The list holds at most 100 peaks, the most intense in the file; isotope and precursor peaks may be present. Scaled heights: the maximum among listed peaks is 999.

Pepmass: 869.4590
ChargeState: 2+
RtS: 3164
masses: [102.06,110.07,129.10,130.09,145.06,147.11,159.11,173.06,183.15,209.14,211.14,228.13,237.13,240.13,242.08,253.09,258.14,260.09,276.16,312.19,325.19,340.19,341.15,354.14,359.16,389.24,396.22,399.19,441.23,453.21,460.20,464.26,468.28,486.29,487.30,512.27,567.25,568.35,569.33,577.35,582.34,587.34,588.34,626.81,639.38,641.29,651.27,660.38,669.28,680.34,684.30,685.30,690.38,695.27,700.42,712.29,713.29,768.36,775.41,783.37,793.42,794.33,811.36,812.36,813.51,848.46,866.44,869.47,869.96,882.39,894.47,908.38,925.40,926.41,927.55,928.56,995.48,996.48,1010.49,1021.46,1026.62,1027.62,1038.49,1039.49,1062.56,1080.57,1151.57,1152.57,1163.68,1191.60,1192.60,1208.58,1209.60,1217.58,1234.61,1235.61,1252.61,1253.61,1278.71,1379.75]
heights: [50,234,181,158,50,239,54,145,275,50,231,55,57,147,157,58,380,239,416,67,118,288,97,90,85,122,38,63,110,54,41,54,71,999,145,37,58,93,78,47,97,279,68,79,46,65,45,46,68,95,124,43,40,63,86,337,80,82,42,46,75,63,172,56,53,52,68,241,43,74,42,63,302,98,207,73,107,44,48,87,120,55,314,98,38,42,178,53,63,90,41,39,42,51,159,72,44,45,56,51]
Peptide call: [+43.0058]-ESVTDHVNLITPLEK, probability 99%
PTMs: carbamylation on the N-terminus | Chemical formula: C75H124N20O27 | Theoretical neutral mass: 1736.8945 Da | Explained intensity: 79% | Source protein: Serum amyloid P-component (APCS, P02743) | Precursor neutral mass: 1736.903 Da | Stretches of unproven order: none
What each peak is: 102.06 -> Imm-E, 110.07 -> Imm-H, 129.10 -> y1-H2O, 130.09 -> y1-NH3, 145.06 -> a1, 147.11 -> y1, 173.06 -> b1, 183.15 -> int. PL-CO, 209.14 -> int. HV-CO, 211.14 -> int. PL, 228.13 -> int. NL, 237.13 -> int. HV, 242.08 -> b2-H2O, 253.09 -> int. DH, 258.14 -> y2-H2O, 260.09 -> b2, 276.16 -> y2, 312.19 -> int. ITP, 340.19 -> int. PLE, 341.15 -> b3-H2O, 354.14 -> int. TDH, 359.16 -> b3, 389.24 -> y3, 441.23 -> int. TPLE, 453.21 -> int. VTDH, 460.20 -> b4, 464.26 -> int. HVNL, 468.28 -> y4-H2O, 486.29 -> y4, 487.30 -> y4 M+1, 569.33 -> y5-H2O, 582.34 -> y10++, 587.34 -> y5, 588.34 -> y5 M+1, 626.81 -> b11++, 684.30 -> a6, 685.30 -> a6 M+1, 690.38 -> y12++, 700.42 -> y6, 712.29 -> b6, 713.29 -> b6 M+1, 783.37 -> a7, 811.36 -> b7, 812.36 -> b7 M+1, 813.51 -> y7, 908.38 -> b8-NH3, 925.40 -> b8, 926.41 -> b8 M+1, 927.55 -> y8, 928.56 -> y8 M+1, 1010.49 -> a9, 1021.46 -> b9-NH3, 1026.62 -> y9, 1027.62 -> y9 M+1, 1038.49 -> b9, 1039.49 -> b9 M+1, 1151.57 -> b10, 1152.57 -> b10 M+1, 1163.68 -> y10, 1234.61 -> b11-H2O, 1235.61 -> b11-H2O M+1, 1252.61 -> b11, 1253.61 -> b11 M+1, 1278.71 -> y11, 1379.75 -> y12

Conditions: Source species: Homo sapiens. The sample: clinical group: histologically normal; time: adult; material: kidney; extract: basic reversed-phase peptide fractionation; method: basic reversed-phase fractionation, LTQ Orbitrap Velos; fraction: 10. The protease used was trypsin. The spectra were recorded with HCD fragmentation.